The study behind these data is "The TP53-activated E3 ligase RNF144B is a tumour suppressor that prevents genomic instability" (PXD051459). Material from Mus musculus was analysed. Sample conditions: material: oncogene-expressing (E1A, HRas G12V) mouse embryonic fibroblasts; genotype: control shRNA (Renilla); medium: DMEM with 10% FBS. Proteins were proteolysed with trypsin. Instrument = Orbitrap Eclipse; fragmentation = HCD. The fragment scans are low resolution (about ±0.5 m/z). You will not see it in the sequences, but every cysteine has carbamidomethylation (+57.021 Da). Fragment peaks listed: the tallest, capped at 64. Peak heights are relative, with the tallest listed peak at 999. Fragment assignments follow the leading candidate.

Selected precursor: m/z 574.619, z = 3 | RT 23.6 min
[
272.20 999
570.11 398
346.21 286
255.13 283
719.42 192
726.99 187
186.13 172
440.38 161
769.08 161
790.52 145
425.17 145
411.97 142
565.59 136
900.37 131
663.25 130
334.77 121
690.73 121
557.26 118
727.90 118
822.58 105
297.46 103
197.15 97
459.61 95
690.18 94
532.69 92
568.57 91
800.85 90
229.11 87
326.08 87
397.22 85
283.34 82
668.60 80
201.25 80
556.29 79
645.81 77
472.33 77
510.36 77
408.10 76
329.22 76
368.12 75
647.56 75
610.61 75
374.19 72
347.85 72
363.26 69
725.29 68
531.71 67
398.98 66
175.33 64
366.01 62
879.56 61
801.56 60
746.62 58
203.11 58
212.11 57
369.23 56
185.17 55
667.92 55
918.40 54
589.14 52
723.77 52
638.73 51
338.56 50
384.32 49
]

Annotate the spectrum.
[(175.33, "y_1 +R"), (272.20, "y_2 +P"), (334.77, "y_6 2+"), (822.58, "y_8 +PG"), (411.97, "y_8 2+"), (879.56, "y_9 +G"), (900.37, "b_9"), (440.38, "y_4 or b_4"), (668.60, "y_6 or b_14-H2O 2+")]

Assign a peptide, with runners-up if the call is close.
ERPGTNSTGPGPMAPPR (0.99)

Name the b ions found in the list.
b9.

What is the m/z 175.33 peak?
m/z: 175.33 | Ion: y_1 | Description: the last residue (R), charge 1+

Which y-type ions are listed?
y1, y2, y6, y8 and y9.